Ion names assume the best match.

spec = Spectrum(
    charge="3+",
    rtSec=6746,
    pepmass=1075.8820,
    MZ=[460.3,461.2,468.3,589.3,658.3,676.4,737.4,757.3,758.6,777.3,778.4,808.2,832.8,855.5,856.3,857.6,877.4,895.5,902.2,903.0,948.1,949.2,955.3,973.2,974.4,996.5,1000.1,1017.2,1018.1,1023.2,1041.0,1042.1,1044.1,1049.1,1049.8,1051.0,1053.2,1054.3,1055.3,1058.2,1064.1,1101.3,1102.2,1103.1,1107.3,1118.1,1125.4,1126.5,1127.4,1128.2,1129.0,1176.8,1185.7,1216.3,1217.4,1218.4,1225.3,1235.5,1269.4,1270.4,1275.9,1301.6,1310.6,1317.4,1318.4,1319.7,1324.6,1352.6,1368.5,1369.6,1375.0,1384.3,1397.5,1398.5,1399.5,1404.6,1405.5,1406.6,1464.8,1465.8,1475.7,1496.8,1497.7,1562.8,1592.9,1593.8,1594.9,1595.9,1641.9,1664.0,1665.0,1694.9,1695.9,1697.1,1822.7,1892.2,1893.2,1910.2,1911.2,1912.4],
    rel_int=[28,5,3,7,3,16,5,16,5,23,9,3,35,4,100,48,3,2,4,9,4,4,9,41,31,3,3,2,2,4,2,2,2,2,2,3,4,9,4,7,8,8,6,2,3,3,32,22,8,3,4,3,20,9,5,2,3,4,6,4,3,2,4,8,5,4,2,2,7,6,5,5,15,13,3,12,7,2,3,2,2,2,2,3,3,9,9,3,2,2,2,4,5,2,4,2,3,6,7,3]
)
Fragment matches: 460.3 y4 | 589.3 y5 +E | 777.3 y7 +TS | 973.2 y9 +PV | 1101.3 y10 +Q | 1216.3 y11 +D | 1317.4 y12 +T | 1404.6 y13 +S | 1475.7 y14 +A | 1051.0 y20^2+ | 1185.7 y23^2+ +PTA | 757.3 b5 | 856.3 b6 +V | 1054.3 b8 +PT | 1125.4 b9 +A | 1464.8 b12 +PEL | 1592.9 b13 +Q | 832.8 b14^2+ +A | 676.4 b11^2+ or y6 | 903.0 b16-H2O^2+ or b16-NH3^2+ | 955.3 y9-H2O or b17^2+ | 461.2 y4 M+1 | 778.4 y7 M+1 | 1055.3 b8 M+1 | 1102.2 y10 M+1 | 1126.5 b9 M+1 | 1217.4 y11 M+1 | 1318.4 y12 M+1 | 1405.5 y13 M+1 | 1465.8 b12 M+1
Proposed peptide: (+229.16)-TPETVVPTAPELQASASTDQPVTSEPTSR
Match probability: 99%
Mods: a TMT 6/10/11-plex tag on the N-terminus; Molecular formula: C134[13C]4H226N35[15N]O52; Precursor mass error: -0.3 ppm; Bond coverage: 16 of 28; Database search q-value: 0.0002; Taxon: Homo sapiens; Measured neutral mass: 3224.624 Da; Order not fixed by the main ion series: T1-V5, P7-T8, P10-L12, P21-V22, T23-S24, P26-R29

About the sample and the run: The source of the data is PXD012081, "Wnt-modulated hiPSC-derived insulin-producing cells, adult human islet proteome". The sample material stems from Homo sapiens. Sample details: run type: fraction series; material: hiPSC-derived pancreatic endocrine cells and adult pancreatic islets (mixed in TMT pool); extract: basic pH reversed-phase peptide fraction. Digest: trypsin. MS2 spectra: CID, acquired on Orbitrap Fusion. The fragment scans are low resolution (about ±0.5 m/z).